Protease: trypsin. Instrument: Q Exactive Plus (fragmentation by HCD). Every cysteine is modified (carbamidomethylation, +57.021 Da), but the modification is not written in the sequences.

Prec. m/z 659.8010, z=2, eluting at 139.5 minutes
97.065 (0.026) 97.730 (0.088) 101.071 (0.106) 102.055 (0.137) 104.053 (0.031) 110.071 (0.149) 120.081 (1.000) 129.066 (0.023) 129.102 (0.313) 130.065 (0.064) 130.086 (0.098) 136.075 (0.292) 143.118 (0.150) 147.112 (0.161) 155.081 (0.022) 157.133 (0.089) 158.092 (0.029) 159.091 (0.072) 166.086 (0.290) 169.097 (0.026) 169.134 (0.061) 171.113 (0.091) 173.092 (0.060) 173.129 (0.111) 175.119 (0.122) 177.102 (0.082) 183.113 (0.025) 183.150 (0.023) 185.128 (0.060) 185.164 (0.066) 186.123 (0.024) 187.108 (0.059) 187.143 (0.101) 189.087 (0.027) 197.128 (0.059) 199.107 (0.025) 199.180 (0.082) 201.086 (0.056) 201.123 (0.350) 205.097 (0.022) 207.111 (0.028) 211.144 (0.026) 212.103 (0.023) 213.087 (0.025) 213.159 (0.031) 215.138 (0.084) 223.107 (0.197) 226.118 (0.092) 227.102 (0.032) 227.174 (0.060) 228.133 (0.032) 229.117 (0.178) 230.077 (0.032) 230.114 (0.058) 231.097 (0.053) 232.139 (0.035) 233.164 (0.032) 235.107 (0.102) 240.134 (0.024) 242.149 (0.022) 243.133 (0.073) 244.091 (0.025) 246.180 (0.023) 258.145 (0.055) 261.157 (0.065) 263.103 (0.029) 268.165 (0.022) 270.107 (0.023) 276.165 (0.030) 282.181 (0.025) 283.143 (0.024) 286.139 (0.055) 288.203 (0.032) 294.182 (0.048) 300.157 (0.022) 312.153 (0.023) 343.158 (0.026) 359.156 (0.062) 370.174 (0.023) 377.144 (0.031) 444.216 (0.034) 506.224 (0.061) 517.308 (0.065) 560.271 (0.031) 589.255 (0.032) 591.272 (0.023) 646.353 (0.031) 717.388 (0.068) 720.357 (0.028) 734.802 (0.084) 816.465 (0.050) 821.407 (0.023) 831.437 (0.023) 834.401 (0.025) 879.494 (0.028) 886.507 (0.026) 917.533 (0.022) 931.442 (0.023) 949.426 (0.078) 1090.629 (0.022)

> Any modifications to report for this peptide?
Modifications to report: none.

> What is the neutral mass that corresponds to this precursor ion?
Taking the proton mass 1.00728 off the m/z and then multiplying by 2 gives 1317.587 Da.

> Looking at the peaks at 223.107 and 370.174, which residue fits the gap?
The gap equals 147.067 and corresponds to phenylalanine (F), which has a residue mass of 147.068.

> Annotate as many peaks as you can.
120.081 = imm(F); 166.086 = y(1); 205.097 = y(2)-18; 223.107 = y(2); 226.118 = b(2)-18; 227.102 = b(2)-17; 343.158 = internal LND; 359.156 = b(3); 370.174 = y(3); 377.144 = internal NDF; 506.224 = b(4); 720.357 = b(6); 834.401 = b(7); 949.426 = b(8)

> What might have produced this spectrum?
DKDFTLNDFGF
Confidence in the match: 0.99

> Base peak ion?
m/z 120.081: imm(F), the immonium ion of phenylalanine.

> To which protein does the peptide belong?
Hydroxymethylglutaryl-CoA synthase, cytoplasmic (Hmgcs1, Q8JZK9), residues 250 to 260.

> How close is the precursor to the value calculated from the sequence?
Calculated m/z: 659.8011; error: -0.2 ppm.